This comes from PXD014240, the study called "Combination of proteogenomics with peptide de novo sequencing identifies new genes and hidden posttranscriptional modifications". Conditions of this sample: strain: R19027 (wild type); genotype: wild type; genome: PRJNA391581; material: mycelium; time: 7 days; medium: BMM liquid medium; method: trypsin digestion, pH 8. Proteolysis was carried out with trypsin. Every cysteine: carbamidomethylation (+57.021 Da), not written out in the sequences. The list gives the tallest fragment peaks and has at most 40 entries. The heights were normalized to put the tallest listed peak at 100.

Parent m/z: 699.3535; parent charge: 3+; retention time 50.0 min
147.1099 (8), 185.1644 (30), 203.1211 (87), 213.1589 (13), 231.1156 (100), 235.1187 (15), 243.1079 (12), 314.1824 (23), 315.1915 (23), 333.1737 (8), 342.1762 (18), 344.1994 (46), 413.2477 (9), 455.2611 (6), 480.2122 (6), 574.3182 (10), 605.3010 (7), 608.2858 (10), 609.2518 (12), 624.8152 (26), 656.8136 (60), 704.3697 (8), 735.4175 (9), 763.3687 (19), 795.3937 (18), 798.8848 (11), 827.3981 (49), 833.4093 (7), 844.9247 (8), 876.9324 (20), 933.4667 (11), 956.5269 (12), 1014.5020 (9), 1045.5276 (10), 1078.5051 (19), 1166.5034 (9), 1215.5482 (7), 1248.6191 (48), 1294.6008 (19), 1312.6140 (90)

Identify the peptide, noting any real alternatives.
  MVLVGAGGVPHEQLVEM[Oxidation]ADK - 0.99

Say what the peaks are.
147.11: y1, 185.16: int. VL-CO, 203.12: a2, 213.16: int. VL, 231.12: b2, 235.12: int. PH, 243.11: int. GAGG, 333.17: y3, 344.20: b3, 480.21: y4, 605.30: int. PHEQL, 608.29: y10++, 609.25: y5, 624.82: y11-CH4SO++, 656.81: y11++, 704.37: int. PHEQLV, 763.37: y14++, 795.39: y16-CH4SO++, 798.88: y15++, 827.40: y16++, 876.93: y17++, 933.47: y18++, 1014.50: y9-CH4SO, 1078.51: y9, 1215.55: y10, 1248.62: y11-CH4SO, 1294.60: y11-H2O, 1312.61: y11

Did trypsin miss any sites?
Missed sites: 0.

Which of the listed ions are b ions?
b2 and b3.

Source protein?
mitochondrial processing peptidase (SMACR_05811, A0A8S8ZMY7), residues 157 to 176.

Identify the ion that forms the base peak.
The ion b2 gives the peak at m/z 231.1156; it corresponds to the first 2 residues (MV), charge 1+.